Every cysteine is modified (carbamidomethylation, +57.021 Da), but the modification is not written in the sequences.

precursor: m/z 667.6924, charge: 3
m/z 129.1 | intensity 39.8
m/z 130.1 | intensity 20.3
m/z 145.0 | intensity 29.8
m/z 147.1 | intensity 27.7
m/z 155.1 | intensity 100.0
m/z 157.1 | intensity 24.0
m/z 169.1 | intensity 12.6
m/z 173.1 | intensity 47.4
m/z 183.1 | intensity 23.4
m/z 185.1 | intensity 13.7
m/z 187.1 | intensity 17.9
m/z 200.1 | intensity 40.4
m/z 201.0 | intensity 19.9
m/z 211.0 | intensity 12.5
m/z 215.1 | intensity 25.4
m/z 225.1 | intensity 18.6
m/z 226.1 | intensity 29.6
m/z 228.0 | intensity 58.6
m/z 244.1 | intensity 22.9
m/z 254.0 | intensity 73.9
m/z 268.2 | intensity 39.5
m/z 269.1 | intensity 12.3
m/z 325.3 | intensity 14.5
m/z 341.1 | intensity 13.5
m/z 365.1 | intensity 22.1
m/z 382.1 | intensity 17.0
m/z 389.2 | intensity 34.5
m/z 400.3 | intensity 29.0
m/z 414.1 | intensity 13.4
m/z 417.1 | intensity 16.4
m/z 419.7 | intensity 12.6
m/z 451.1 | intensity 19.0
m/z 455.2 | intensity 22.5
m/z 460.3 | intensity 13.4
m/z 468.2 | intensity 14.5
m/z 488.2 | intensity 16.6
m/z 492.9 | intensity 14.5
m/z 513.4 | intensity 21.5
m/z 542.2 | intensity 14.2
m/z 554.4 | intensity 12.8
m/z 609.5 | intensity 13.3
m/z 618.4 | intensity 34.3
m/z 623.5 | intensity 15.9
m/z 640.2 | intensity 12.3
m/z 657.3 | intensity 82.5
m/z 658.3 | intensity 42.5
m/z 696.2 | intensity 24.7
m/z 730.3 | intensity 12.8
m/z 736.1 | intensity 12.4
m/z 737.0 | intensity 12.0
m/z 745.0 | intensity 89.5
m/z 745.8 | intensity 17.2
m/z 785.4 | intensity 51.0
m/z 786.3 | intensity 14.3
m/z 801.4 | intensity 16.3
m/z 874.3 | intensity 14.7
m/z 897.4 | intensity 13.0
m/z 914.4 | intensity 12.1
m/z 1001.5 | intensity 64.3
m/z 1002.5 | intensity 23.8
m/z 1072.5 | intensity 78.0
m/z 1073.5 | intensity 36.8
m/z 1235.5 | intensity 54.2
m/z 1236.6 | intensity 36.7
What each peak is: 147.1 [y1 +K]; 244.1 [y2 +P]; 400.3 [y3 +R]; 657.3 [y5 +PC]; 785.4 [y6 +K]; 914.4 [y7 +E]; 1001.5 [y8 +S]; 1072.5 [y9 +A]; 1235.5 [y10 +Y]; 618.4 [y10^2+]; 745.0 [y13^2+ +PGV]; 173.1 [b2 +AT]; 129.1 [y1-18]; 226.1 [y2-18]; 542.2 [y4-18]; 897.4 [y7-17]; 155.1 [b2-18]; 268.2 [b3-18]; 145.0 [a2]; 801.4 [b15^2+ or y14^2+]; 658.3 [y5 isotope]; 786.3 [y6 isotope]; 1002.5 [y8 isotope]; 1073.5 [y9 isotope]; 1236.6 [y10 isotope]
Leading candidate: ATLNLPGVYASEKPCRPK - secure
Formula: C88H145N25O26S
Precursor error: +2.0 ppm
Backbone bonds with an ion: 11 of 17
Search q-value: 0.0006
Precursor neutral mass: 2000.055 Da
Stretches of unproven order: A1-T2, L3-L5, P6-V8, P14-C15

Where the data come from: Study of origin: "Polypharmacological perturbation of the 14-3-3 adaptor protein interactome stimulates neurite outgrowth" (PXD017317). Taxon: Rattus norvegicus. The sample: material: cortical neuron lysate; time: 7 days in vitro; extract: GST-14-3-3 epsilon pull-down. The proteins underwent trypsin digestion. For these measurements the instrument was Orbitrap Fusion. The fragment scans are low resolution (about ±0.5 m/z).